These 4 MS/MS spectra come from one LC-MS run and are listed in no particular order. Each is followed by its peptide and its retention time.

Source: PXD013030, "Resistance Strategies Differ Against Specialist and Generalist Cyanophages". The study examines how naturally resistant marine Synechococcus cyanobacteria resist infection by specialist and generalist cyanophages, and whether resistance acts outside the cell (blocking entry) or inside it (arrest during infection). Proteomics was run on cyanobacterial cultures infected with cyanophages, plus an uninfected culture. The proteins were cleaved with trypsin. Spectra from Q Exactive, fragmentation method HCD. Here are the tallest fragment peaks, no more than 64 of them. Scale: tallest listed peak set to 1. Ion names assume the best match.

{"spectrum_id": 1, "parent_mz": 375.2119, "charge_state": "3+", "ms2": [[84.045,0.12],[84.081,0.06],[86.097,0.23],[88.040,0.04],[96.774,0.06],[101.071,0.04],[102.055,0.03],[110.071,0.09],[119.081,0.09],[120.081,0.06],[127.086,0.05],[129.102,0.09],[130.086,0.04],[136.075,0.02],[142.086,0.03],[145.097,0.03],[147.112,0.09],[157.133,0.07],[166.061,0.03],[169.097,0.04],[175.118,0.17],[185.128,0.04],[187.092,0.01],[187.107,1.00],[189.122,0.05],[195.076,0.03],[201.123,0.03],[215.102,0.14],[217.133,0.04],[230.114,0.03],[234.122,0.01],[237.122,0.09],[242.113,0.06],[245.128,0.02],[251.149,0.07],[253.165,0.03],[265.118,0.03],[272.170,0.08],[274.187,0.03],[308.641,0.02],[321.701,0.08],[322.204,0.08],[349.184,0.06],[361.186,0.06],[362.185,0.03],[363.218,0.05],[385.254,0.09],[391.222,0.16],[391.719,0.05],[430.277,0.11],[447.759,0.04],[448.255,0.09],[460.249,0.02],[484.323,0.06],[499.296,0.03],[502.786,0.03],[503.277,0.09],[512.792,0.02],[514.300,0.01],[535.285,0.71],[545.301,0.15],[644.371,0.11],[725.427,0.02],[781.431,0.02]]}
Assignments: [(84.045, "immonium Q-NH3"), (86.097, "immonium L/I"), (101.071, "immonium Q"), (110.071, "immonium H"), (175.118, "y_1"), (230.114, "b_2"), (274.187, "y_2"), (391.222, "y_7++"), (430.277, "y_4"), (447.759, "y_8++"), (503.277, "y_9-NH3++"), (545.301, "y_5"), (644.371, "y_6"), (781.431, "y_7")]
Candidate: TQIHVN(deam)GVVR
Match probability: 99%
Recorded at 90.8 min

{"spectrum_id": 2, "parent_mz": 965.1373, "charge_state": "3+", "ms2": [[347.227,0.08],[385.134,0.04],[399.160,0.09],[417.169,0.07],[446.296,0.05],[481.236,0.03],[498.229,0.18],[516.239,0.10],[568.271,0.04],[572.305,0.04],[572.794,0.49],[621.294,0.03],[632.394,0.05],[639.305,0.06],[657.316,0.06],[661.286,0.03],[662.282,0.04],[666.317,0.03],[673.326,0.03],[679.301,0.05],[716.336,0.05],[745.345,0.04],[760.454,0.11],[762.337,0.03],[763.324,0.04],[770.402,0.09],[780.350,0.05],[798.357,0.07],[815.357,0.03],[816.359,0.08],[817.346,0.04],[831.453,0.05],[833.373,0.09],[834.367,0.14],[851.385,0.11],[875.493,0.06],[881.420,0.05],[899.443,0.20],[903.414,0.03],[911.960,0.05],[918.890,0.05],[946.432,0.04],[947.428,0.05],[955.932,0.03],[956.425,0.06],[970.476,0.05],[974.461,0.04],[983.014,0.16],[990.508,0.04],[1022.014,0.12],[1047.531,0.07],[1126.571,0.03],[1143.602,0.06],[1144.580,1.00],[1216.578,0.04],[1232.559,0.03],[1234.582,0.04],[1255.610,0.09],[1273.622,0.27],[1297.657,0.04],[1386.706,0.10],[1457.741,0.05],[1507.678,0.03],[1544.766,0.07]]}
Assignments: [(347.227, "y_3"), (385.134, "internal-PGDN(deam)"), (399.160, "b_4-H2O"), (417.169, "b_4"), (446.296, "y_4"), (498.229, "b_5-H2O"), (516.239, "b_5"), (572.794, "y_12++"), (632.394, "y_6"), (661.286, "b_6-H2O"), (662.282, "b_6-NH3"), (679.301, "b_6"), (760.454, "y_8"), (762.337, "b_7-H2O"), (763.324, "b_7-NH3"), (780.350, "b_7"), (833.373, "b_8-H2O"), (834.367, "b_8-NH3"), (851.385, "b_8"), (990.508, "y_10"), (1022.014, "y_22++"), (1047.531, "y_11"), (1126.571, "y_12-H2O"), (1144.580, "y_12"), (1232.559, "b_13-H2O"), (1255.610, "y_13-H2O"), (1273.622, "y_13"), (1386.706, "y_14"), (1457.741, "y_15"), (1544.766, "y_16")]
Candidate: SNNTVYTAPASGSVSAIEPGDN(deam)GASVVTVK
Match probability: 99%
Recorded at 159.5 min

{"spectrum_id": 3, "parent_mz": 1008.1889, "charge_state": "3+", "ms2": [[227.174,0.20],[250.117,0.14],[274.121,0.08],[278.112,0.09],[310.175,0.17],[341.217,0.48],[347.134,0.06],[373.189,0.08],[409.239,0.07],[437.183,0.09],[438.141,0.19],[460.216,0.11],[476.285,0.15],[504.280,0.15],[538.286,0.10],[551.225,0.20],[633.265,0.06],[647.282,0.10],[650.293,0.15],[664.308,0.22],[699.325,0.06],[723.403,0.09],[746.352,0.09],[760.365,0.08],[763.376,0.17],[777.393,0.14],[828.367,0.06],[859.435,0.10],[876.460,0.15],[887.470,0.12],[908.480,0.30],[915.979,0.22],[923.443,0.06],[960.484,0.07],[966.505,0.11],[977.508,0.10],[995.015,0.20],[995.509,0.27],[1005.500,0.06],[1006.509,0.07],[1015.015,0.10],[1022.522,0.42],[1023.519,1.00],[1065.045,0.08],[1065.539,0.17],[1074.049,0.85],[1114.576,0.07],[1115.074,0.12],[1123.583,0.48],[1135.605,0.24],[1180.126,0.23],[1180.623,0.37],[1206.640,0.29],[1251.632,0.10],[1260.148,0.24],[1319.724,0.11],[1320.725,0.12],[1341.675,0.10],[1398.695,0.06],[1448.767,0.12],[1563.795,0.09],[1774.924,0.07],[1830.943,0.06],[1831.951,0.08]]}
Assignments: [(227.174, "b_2"), (250.117, "internal-NY-CO"), (274.121, "internal-C(cam)L"), (278.112, "internal-NY"), (310.175, "y_2"), (341.217, "b_3"), (373.189, "internal-C(cam)LV"), (409.239, "y_3"), (437.183, "internal-YC(cam)L"), (438.141, "internal-NYC(cam)"), (476.285, "a_4"), (504.280, "b_4"), (538.286, "y_4"), (551.225, "internal-INYC(cam)"), (647.282, "b_5-NH3"), (664.308, "b_5"), (723.403, "y_5"), (760.365, "b_6-NH3"), (777.393, "b_6"), (859.435, "b_7-NH3"), (876.460, "b_7"), (887.470, "y_15++"), (908.480, "y_7"), (915.979, "y_16++"), (960.484, "b_8-NH3"), (966.505, "y_17++"), (977.508, "b_8"), (995.015, "y_18++"), (995.509, "y_18++ 13C"), (1005.500, "y_8-NH3"), (1006.509, "y_8-NH3 13C"), (1015.015, "y_19-NH3++"), (1022.522, "y_8"), (1023.519, "y_19++"), (1065.045, "y_20-H2O++"), (1065.539, "y_20-NH3++"), (1074.049, "y_20++"), (1114.576, "y_21-H2O++"), (1115.074, "y_21-NH3++"), (1123.583, "y_21++"), (1135.605, "y_9"), (1180.126, "y_22++"), (1180.623, "y_22++ 13C"), (1206.640, "y_10"), (1251.632, "y_23-NH3++"), (1260.148, "y_23++"), (1319.724, "y_11"), (1320.725, "y_11 13C"), (1341.675, "y_24++"), (1398.695, "y_25++"), (1448.767, "y_12"), (1563.795, "y_13"), (1830.943, "y_16"), (1831.951, "y_16 13C")]
Candidate: LINYC(cam)LVTGGTGPLDELAINGQK(cam)EVYK
Match probability: 90%
Recorded at 209.0 min

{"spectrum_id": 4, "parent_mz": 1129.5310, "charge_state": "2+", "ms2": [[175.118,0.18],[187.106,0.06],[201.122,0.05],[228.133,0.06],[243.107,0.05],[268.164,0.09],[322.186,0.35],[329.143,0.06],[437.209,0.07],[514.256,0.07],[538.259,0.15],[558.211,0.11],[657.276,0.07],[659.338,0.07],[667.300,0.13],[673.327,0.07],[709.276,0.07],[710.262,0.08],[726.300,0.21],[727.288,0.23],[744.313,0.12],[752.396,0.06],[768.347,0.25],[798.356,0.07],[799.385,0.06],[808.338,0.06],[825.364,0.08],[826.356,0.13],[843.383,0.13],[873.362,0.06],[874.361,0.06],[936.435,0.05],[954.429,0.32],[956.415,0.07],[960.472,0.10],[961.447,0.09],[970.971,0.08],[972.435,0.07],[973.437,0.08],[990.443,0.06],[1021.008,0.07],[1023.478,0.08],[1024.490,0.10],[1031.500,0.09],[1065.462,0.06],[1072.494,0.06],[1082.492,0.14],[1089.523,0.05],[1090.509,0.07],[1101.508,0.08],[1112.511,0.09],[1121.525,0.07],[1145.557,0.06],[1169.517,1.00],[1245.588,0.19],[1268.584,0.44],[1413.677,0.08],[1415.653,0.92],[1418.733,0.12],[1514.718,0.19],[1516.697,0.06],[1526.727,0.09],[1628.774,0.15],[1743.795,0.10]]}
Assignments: [(175.118, "y_1"), (187.106, "b_2"), (268.164, "b_3-H2O"), (322.186, "y_2"), (329.143, "internal-VDN"), (437.209, "y_3"), (538.259, "y_4"), (667.300, "y_5"), (726.300, "b_7-H2O"), (727.288, "b_7-NH3"), (744.313, "b_7"), (768.347, "y_6"), (825.364, "b_8-H2O"), (826.356, "b_8-NH3"), (843.383, "b_8"), (954.429, "y_7"), (972.435, "b_9-H2O"), (990.443, "b_9"), (1065.462, "y_8-NH3"), (1072.494, "b_10-NH3"), (1082.492, "y_8"), (1089.523, "b_10"), (1169.517, "y_9"), (1268.584, "y_10"), (1415.653, "y_11"), (1514.718, "y_12"), (1628.774, "y_13"), (1743.795, "y_14")]
Candidate: VSVDNDNVFVSQWTETDFR
Match probability: 90%
Recorded at 207.6 min